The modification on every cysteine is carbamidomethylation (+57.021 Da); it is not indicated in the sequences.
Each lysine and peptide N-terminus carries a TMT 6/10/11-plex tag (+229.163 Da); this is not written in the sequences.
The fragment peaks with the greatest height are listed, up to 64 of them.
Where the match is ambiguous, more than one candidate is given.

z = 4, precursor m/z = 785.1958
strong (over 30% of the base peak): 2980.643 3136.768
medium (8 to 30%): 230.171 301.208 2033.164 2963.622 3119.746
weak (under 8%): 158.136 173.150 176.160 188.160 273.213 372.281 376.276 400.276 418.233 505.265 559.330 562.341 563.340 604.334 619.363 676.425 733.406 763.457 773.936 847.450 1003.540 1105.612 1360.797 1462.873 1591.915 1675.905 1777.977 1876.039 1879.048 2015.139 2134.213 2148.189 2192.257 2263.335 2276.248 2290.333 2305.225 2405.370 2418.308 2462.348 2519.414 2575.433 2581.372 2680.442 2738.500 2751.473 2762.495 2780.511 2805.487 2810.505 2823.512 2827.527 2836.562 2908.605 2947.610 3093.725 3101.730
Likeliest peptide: AVYISVQDKEGEKGVNNGGEK
Reliability: 0.99
Modifications: only the fixed ones
Molecular formula: C126[13C]16H233N31[15N]4O43
Calculated monoisotopic mass: 3136.7540 Da
Precursor mass error: +0.0 ppm
Share of listed intensity explained: 35%
Bonds covered: 18 of 20
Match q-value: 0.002
From protein: Protein PBDC1 (PBDC1, Q9BVG4)
Residues: 157-177
Precursor neutral mass: 3136.754 Da
Order taken from the database: G11-E12, G19-E20
What each peak is: y1 at 376.276, y3 at 562.341, y4 at 619.363, y5 at 733.406, y6 at 847.450, y8 at 1003.540, y9 at 1360.797, y11²⁺ at 773.936, y12 at 1675.905, y13 at 2033.164, y14 at 2148.189, y15 at 2276.248, y17 at 2462.348, y18 at 2575.433, y19 at 2738.500, b1 at 301.208, b2 at 400.276, b3 at 563.340, b4 at 676.425, b5 at 763.457, b8 at 1105.612, b9 at 1462.873, b10 at 1591.915, b12 at 1777.977, b14 at 2192.257, b16 at 2405.370, b17 at 2519.414, b20 at 2762.495, y13-H2O at 2015.139, a1 at 273.213, a2 at 372.281, intact tag at 230.171

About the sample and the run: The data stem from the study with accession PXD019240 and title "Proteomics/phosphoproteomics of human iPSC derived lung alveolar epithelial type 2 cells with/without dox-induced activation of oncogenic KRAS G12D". The sample material stems from Homo sapiens. Conditions of this sample: strain: iPSC line with NKX2-1 GFP and SFTPC tdTomato reporters; material: iPSC-derived alveolar epithelial type 2 cells; genotype: doxycycline-inducible KRAS G12D in AAVS1; extract: whole proteome; tmt mix: doxycycline vs vehicle. For digestion, trypsin was used. For these measurements the instrument was Q Exactive HF-X. Fragments with a clear isotope pattern were recalculated as singly charged ions.